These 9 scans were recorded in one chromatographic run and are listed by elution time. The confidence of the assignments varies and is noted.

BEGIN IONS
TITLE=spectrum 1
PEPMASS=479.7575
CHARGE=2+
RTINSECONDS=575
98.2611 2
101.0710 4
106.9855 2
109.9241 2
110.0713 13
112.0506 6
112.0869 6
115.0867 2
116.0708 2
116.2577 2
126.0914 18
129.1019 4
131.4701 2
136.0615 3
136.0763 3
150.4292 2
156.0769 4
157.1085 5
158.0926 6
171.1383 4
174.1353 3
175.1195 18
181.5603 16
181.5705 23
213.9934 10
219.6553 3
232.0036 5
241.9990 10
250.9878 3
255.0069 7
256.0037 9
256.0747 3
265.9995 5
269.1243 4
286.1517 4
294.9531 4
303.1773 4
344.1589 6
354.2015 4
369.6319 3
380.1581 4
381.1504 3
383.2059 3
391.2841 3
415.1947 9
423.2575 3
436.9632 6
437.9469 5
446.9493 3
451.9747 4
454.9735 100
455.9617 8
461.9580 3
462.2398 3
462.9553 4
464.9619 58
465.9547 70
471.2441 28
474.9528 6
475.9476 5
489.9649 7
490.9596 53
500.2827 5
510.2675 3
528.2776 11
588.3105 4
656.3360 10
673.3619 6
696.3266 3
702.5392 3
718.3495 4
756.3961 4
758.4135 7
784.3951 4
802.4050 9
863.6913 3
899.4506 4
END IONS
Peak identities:
175.1195: y1
303.1773: y2
673.3619: y5
802.4050: y6
286.1517: b2
415.1947: b3
528.2776: b4
656.3360: b5
784.3951: b6
157.1085: y1-H2O
158.0926: y1-NH3
269.1243: b2-NH3
510.2675: b4-H2O
500.2827: a4
756.3961: a6
471.2441: prec-NH3^2+
101.0710: Q immonium
112.0869: R-NH3 immonium
Candidate: REELQQR (confidence 0.85) or RELEQQR (confidence 0.05)
The evidence is split between these peptides.
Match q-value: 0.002; Taxon: Saccharomyces cerevisiae; Neutral mass: 957.500 Da; Residues whose order the peaks leave open: none

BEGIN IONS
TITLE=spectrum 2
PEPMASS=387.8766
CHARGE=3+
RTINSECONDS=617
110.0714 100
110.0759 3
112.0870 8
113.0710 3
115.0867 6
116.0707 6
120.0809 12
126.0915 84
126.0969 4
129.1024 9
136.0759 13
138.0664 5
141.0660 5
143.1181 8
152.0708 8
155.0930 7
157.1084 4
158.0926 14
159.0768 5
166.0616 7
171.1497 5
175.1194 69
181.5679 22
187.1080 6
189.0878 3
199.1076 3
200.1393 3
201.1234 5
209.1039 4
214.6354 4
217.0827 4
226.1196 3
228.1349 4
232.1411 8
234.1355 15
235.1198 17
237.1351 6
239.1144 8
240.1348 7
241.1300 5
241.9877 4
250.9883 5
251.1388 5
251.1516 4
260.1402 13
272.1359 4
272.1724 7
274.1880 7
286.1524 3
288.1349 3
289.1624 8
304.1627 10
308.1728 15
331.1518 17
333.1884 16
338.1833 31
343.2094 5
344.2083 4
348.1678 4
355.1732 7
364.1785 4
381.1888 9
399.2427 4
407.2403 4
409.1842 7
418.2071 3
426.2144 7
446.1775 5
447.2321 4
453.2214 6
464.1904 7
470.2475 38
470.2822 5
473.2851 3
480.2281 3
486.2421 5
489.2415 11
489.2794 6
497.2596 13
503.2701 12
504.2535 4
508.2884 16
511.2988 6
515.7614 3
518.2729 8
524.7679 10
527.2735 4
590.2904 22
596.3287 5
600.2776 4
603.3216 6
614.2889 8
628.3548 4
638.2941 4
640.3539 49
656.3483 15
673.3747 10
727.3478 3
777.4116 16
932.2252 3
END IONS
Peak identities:
175.1194: y1
232.1411: y2
333.1884: y3
470.2475: y4
640.3539: y5
777.4116: y6
524.7679: y9^2+
157.1084: y1-H2O
158.0926: y1-NH3
453.2214: y4-NH3
515.7614: y9-H2O^2+
504.2535: b5-H2O
143.1181: a2
407.2403: internal VHK[+42.0106]
409.1842: internal GDVH
110.0714: H immonium
112.0870: R-NH3 immonium
126.0915: K(ac)-NH3 immonium
Candidate: IGDVHK[+42.0106]HTGR (confidence 0.95)
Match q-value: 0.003; Taxon: Saccharomyces cerevisiae; Neutral mass: 1160.608 Da; Residues whose order the peaks leave open: G2-V4
Likely interfering peptide: HPNDEDIHTANER/4 at m/z 387.68, with b2 235.1198, y2 304.1627, y3 418.2071, b4 464.1904, y4 489.2415, y5 590.2904, y6 727.3478

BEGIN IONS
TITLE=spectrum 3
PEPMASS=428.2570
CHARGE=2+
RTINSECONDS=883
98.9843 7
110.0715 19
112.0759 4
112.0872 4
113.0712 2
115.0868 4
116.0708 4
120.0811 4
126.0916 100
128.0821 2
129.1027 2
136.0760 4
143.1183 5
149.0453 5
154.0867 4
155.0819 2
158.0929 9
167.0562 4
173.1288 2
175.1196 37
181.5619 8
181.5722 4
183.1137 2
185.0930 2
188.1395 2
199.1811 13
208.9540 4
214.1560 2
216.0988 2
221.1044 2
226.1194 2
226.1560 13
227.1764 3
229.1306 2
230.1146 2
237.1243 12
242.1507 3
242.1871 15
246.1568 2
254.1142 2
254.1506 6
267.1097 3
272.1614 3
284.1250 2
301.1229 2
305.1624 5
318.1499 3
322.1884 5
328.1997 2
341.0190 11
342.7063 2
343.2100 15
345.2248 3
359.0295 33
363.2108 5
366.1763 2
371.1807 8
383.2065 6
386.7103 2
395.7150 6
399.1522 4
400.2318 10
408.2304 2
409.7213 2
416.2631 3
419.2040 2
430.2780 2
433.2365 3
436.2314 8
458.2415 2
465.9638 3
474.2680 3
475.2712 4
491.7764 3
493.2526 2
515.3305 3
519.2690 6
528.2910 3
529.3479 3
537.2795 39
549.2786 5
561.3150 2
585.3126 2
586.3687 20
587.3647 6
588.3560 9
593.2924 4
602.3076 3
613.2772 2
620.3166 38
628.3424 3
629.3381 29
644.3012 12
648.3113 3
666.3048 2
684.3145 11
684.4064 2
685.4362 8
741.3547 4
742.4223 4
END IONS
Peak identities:
175.1196: y1
400.2318: y3
528.2910: y4
629.3381: y5
742.4223: y6
227.1764: b2
158.0929: y1-NH3
383.2065: y3-NH3
199.1811: a2
112.0872: R-NH3 immonium
Candidate: IITQPQR (confidence 0.75)
Neutral mass: 854.499 Da

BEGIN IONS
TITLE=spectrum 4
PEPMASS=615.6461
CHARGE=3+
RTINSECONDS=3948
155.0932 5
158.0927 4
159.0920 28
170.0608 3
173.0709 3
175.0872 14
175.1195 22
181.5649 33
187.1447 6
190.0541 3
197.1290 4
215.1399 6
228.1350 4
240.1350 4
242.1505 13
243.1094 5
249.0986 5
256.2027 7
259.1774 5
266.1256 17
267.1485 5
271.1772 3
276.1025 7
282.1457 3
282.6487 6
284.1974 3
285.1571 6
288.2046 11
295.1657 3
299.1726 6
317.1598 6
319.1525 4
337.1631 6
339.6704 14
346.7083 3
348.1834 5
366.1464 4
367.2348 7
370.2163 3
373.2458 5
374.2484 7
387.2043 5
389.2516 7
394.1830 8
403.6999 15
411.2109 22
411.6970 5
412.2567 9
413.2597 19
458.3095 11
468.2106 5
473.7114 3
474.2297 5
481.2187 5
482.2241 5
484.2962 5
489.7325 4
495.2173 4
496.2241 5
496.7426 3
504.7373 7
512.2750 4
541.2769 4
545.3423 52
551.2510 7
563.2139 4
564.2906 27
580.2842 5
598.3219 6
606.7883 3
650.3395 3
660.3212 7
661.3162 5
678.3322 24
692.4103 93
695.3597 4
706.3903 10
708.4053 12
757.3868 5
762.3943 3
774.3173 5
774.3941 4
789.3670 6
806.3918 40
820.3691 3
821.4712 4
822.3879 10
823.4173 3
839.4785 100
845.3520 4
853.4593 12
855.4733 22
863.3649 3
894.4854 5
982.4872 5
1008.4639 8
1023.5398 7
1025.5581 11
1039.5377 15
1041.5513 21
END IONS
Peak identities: none made
Candidate: unknown
Neutral mass: 1843.916 Da

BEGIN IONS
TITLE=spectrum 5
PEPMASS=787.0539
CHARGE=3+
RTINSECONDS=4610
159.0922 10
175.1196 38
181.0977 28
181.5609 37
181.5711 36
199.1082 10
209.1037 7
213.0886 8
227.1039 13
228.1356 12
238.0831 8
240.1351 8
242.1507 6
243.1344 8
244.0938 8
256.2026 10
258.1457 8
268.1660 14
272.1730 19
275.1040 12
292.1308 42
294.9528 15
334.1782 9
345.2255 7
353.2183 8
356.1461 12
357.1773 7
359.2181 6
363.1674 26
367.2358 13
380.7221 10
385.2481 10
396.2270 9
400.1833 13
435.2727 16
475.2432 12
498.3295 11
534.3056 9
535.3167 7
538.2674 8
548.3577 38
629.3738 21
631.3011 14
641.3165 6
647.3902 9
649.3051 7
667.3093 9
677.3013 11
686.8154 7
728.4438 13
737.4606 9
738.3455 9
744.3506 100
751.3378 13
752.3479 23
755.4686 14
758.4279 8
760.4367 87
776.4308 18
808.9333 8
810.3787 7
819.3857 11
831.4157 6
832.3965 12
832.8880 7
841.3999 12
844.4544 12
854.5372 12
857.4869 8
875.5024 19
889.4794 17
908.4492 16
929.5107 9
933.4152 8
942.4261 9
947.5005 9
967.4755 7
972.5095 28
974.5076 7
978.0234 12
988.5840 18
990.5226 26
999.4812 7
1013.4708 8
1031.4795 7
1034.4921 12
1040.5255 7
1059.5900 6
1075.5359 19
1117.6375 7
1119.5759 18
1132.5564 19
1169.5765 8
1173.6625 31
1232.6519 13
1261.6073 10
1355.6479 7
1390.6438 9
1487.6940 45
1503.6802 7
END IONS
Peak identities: none made
Candidate: unassigned
Neutral mass: 2358.140 Da

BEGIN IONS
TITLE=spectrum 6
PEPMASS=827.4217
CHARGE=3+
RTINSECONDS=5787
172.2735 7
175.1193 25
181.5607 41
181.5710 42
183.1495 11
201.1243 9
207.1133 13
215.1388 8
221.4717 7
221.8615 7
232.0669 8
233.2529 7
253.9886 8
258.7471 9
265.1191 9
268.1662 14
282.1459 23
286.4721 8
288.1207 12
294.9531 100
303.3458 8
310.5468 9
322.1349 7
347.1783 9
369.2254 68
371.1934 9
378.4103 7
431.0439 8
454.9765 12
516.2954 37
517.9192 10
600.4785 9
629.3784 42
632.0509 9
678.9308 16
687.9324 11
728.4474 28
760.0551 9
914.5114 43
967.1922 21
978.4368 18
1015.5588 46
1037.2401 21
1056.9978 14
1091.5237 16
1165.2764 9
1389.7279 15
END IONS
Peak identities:
175.1193: y1
369.2254: y3
516.2954: y4
629.3784: y5
728.4474: y6
914.5114: y8
1015.5588: y9
1389.7279: y12
978.4368: b8
1091.5237: b9
207.1133: a2
215.1388: internal IT
265.1191: internal YT
288.1207: internal TGE
Candidate: AYTEK[+42.0106]DDLITC[+57.0215]LTGEVIFPPR (confidence 0.90)
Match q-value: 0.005; Taxon: Saccharomyces cerevisiae; Neutral mass: 2479.243 Da; Residues whose order the peaks leave open: A1-L8, T10-L12, G14-E15

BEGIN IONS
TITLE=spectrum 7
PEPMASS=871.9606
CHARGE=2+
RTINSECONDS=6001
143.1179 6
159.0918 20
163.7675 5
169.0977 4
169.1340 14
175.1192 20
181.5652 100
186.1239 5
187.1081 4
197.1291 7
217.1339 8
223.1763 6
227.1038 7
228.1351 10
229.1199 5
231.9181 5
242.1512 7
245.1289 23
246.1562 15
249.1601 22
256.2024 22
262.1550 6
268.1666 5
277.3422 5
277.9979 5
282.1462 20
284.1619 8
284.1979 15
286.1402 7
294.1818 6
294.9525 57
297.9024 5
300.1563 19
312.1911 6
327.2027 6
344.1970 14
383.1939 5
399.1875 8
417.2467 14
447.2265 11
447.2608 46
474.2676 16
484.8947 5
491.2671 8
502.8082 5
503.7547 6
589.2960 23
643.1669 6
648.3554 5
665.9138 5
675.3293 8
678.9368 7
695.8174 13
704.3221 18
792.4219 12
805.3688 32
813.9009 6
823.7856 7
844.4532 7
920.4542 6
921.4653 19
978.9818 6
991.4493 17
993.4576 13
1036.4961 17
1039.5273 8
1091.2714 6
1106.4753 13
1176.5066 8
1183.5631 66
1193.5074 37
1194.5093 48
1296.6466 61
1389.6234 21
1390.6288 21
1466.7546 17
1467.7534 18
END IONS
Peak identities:
175.1192: y1
417.2467: y3
792.4219: y6
921.4653: y7
1036.4961: y8
1183.5631: y9
1296.6466: y10
1466.7546: y11
447.2608: b3
249.1601: a2
143.1179: K(ac) immonium
1467.7534: y11 isotope
Candidate: YIK[+42.0106]LFDEFLDLER (confidence 0.98)
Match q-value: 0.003; Taxon: Saccharomyces cerevisiae; Neutral mass: 1741.907 Da; Residues whose order the peaks leave open: Y1-I2, F8-D10, L11-E12

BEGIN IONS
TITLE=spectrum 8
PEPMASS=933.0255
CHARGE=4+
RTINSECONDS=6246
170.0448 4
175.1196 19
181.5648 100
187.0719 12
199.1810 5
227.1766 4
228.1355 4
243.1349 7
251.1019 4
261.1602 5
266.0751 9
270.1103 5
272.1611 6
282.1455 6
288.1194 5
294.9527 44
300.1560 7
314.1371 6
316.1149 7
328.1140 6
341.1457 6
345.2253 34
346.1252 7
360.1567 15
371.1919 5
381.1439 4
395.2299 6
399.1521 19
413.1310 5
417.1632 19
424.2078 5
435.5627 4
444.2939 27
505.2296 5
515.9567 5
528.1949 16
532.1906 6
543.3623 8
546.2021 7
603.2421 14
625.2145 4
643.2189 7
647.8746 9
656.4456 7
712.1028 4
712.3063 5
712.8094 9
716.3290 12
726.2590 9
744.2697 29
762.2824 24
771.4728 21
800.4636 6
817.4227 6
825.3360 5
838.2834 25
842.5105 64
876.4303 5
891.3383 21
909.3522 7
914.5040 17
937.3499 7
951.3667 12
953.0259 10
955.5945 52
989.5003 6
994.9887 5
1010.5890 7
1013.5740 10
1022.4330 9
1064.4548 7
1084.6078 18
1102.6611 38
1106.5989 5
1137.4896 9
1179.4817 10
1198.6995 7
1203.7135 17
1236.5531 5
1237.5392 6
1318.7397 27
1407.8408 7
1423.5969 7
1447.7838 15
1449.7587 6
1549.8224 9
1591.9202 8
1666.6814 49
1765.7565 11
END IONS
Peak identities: none made
Candidate: unassigned
Neutral mass: 3728.073 Da

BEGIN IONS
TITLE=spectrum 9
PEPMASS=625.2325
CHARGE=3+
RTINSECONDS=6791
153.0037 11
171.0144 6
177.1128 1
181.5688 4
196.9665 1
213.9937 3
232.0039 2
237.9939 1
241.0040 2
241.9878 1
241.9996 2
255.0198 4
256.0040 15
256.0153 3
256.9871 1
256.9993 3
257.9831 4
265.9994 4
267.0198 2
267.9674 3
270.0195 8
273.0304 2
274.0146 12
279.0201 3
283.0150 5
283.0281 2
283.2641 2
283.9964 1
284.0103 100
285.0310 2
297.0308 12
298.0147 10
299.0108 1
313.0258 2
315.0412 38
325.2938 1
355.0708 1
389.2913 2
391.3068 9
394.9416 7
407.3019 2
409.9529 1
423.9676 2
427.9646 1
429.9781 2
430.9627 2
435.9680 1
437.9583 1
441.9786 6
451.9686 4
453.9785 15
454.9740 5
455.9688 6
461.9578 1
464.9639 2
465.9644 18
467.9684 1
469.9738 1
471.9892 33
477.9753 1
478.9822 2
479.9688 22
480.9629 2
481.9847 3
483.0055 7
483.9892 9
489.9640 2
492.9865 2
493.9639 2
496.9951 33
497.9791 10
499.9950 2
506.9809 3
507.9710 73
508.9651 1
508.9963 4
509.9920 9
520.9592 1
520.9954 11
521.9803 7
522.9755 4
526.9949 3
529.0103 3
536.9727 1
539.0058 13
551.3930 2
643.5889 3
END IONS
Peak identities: none made
Candidate: unassigned
Neutral mass: 1872.676 Da

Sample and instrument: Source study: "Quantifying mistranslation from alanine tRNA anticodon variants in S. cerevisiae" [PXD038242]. The sample originates from Saccharomyces cerevisiae. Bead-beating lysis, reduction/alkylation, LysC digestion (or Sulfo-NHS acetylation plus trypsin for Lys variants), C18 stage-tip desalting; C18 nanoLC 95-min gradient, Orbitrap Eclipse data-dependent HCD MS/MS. Conditions of this sample: material: cells; medium: medium lacking leucine and uracil. Peptides were produced with trypsin as the protease. For these measurements the instrument was Orbitrap Eclipse and fragmentation was done by HCD.